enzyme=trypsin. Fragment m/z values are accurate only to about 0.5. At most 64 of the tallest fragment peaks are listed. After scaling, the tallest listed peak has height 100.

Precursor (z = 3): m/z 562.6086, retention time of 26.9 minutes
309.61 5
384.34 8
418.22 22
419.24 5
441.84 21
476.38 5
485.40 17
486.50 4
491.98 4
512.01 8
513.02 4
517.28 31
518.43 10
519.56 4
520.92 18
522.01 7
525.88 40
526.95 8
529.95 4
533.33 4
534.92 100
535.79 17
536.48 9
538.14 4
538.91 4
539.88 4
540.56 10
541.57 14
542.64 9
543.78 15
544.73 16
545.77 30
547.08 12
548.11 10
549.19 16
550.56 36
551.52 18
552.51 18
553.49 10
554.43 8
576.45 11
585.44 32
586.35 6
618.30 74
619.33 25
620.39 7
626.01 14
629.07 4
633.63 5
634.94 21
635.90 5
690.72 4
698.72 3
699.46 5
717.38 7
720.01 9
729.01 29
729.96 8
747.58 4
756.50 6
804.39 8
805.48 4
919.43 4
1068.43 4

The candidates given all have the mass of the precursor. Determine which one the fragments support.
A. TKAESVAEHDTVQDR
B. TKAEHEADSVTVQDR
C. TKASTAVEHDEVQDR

Candidate B.

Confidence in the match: secure
Annotation: b(7)²⁺ 384.34, y(3) 418.22, y(3) M+1 419.24, b(8)²⁺ 441.84, b(9)²⁺ 485.40, y(4) 517.28, y(4) M+1 518.43, b(10)-H2O²⁺ 525.88, b(10)²⁺ 534.92, b(5)-H2O 549.19, b(11)-H2O²⁺ 576.45, b(11)²⁺ 585.44, y(5) 618.30, y(5) M+1 619.33, b(12)-H2O²⁺ 626.01, y(11)²⁺ 629.07, b(12)²⁺ 634.94, y(6) 717.38, y(13)-H2O²⁺ 720.01, y(13)²⁺ 729.01, b(14)²⁺ 756.50, y(7) 804.39, y(7) M+1 805.48, y(8) 919.43, b(10) 1068.43